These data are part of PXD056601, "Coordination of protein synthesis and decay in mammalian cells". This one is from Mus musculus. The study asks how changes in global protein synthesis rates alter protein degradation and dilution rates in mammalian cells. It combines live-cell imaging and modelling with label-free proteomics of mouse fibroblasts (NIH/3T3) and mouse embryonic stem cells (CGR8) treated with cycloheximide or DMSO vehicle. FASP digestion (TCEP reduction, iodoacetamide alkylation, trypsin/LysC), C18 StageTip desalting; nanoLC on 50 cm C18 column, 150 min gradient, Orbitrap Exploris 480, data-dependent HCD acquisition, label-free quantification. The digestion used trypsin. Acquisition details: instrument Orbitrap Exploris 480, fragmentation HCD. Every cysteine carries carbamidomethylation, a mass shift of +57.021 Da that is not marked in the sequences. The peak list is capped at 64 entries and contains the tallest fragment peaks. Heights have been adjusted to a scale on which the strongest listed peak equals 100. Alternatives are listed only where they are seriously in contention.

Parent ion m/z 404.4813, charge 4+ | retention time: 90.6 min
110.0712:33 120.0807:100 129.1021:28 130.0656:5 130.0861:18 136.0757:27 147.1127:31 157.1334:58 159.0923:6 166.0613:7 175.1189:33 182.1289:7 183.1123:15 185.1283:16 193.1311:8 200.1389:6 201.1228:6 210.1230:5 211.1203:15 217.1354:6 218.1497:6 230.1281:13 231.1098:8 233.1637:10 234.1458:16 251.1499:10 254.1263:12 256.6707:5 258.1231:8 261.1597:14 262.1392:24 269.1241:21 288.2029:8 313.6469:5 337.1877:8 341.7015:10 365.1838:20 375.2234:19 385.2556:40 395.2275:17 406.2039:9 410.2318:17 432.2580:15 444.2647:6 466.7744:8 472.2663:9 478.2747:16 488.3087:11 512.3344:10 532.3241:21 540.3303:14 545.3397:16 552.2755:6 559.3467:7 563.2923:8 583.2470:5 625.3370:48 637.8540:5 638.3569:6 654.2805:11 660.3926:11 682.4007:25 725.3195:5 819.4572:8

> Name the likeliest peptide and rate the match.
QVLDGGIIHHISGLR, 99%

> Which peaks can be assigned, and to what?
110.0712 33 imm. H
120.0807 100 unknown
129.1021 28 unknown
130.0656 5 unknown
130.0861 18 unknown
136.0757 27 unknown
147.1127 31 unknown
157.1334 58 unknown
159.0923 6 unknown
166.0613 7 unknown
175.1189 33 y1
182.1289 7 unknown
183.1123 15 unknown
185.1283 16 unknown
193.1311 8 unknown
200.1389 6 a2
201.1228 6 unknown
210.1230 5 b2-18
211.1203 15 unknown
217.1354 6 unknown
218.1497 6 unknown
230.1281 13 unknown
231.1098 8 unknown
233.1637 10 unknown
234.1458 16 unknown
251.1499 10 unknown
254.1263 12 unknown
256.6707 5 unknown
258.1231 8 unknown
261.1597 14 unknown
262.1392 24 unknown
269.1241 21 unknown
288.2029 8 y2
313.6469 5 unknown
337.1877 8 unknown
341.7015 10 y6^2+
365.1838 20 unknown
375.2234 19 unknown
385.2556 40 unknown
395.2275 17 b11^3+
406.2039 9 unknown
410.2318 17 y7^2+
432.2580 15 y4
444.2647 6 unknown
466.7744 8 y8^2+
472.2663 9 unknown
478.2747 16 unknown
488.3087 11 unknown
512.3344 10 unknown
532.3241 21 unknown
540.3303 14 unknown
545.3397 16 y5
552.2755 6 b6-18
559.3467 7 unknown
563.2923 8 unknown
583.2470 5 unknown
625.3370 48 unknown
637.8540 5 y12^2+
638.3569 6 y12^2+ isotope
654.2805 11 unknown
660.3926 11 unknown
682.4007 25 y6
725.3195 5 unknown
819.4572 8 y7
Looks chimeric with: AWHGMAALLDK [z=3] - y1 147.1127, b2 258.1231, y2 262.1392, y3 375.2234, y4 488.3087, y5 559.3467, b5 583.2470, b6 654.2805, b7 725.3195